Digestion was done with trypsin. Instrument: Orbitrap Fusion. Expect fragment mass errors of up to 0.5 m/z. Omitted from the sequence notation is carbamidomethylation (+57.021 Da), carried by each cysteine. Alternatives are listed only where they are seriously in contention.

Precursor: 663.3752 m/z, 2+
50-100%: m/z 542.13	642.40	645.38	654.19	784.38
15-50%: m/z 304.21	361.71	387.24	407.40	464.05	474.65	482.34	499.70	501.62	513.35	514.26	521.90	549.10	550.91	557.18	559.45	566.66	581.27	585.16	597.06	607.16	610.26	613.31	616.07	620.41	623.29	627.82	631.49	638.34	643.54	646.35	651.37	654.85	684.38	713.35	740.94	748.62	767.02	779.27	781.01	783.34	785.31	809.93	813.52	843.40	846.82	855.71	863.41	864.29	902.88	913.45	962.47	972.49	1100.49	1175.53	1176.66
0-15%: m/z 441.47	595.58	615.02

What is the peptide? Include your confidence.
  LADLEAAPAVLSR [almost certain]

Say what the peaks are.
642.40,y(6)
654.19,prec-H2O++
784.38,y(8)
542.13,b(5)
514.26,a(5) or y(10)++
713.35,y(7)
613.31,b(6)
913.45,y(9)
684.38,b(7)
785.31,y(8) isotope
643.54,y(6) isotope

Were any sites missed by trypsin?
No missed cleavages.

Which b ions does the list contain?
b5, b6 and b7.